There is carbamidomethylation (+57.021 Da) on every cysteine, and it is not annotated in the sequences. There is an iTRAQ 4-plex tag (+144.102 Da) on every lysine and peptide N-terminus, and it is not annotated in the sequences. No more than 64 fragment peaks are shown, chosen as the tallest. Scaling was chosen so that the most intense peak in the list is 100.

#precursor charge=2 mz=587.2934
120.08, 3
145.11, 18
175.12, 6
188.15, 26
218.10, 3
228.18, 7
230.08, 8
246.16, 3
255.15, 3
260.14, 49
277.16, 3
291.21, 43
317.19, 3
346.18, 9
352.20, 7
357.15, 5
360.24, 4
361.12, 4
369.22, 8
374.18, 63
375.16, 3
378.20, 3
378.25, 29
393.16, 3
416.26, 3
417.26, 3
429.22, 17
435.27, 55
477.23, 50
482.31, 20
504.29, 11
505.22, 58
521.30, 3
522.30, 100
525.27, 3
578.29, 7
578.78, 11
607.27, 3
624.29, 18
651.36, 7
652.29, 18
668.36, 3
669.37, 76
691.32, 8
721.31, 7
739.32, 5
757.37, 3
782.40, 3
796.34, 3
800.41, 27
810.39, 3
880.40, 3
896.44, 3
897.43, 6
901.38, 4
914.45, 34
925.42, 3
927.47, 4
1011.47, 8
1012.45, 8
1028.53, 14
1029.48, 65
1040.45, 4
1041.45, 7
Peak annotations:
522.30 → y4
669.37 → y5
374.18 → b2
505.22 → b3
435.27 → y3
477.23 → a3
260.14 → b1
291.21 → y1
914.45 → y7
378.25 → y2
800.41 → y6
145.11 → whole tag
652.29 → b4
624.29 → a4
578.78 → p-NH3²⁺
504.29 → y4-H2O
346.18 → a2
651.36 → y5-H2O
721.31 → b5-H2O
578.29 → p-H2O²⁺
897.43 → y7-NH3
357.15 → b2-NH3
739.32 → b5
360.24 → y2-H2O
120.08 → Imm-F
796.34 → b6
417.26 → y3-H2O
393.16 → int NMF
782.40 → y6-H2O
896.44 → y7-H2O
Best candidate: DNMFSGSK, probability 0.99
Chemical formula: C44[13C]6H80N12[15N]2O16S
Precursor error: -1.4 ppm
Matched intensity: 73%
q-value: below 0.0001
Measured neutral mass: 1172.572 Da
Order not shown by the fragments: none

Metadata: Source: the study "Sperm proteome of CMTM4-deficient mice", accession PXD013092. Species: Mus musculus. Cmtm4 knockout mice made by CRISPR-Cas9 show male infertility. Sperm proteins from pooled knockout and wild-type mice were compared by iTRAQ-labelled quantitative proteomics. The sample: material: sperm; itraq mix: Cmtm4 knockout and wild type. Proteins were cut into peptides with trypsin. Analysis was carried out on Q Exactive.